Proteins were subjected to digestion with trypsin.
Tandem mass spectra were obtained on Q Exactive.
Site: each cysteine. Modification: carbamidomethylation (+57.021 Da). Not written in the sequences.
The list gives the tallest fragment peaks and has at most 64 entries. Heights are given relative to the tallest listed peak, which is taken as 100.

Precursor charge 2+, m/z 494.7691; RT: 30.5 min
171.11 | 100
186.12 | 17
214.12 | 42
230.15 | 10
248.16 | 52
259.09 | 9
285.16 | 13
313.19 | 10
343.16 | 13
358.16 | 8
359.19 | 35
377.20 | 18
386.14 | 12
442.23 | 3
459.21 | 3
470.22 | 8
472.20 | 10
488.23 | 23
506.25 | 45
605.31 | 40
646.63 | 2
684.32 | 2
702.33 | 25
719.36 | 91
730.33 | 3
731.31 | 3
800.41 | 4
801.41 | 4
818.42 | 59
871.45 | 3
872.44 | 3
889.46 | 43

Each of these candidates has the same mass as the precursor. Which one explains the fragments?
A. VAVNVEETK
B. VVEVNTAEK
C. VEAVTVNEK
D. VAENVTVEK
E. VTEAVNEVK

A, that is, VAVNVEETK.

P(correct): 99%
Fragment annotation:
  248.16 y2
  377.20 y3
  506.25 y4
  605.31 y5
  719.36 y6
  818.42 y7
  889.46 y8
  171.11 b2
  230.15 y2-18
  359.19 y3-18
  488.23 y4-18
  702.33 y6-17
  800.41 y7-18
  871.45 y8-18
  872.44 y8-17
  186.12 internal-VN-28
  214.12 internal-VN
  259.09 internal-EE
  285.16 internal-AVN
  313.19 internal-VNV
  343.16 internal-NVE
  358.16 internal-VEE
  442.23 internal-VNVE
  459.21 internal-VEET
  472.20 internal-NVEE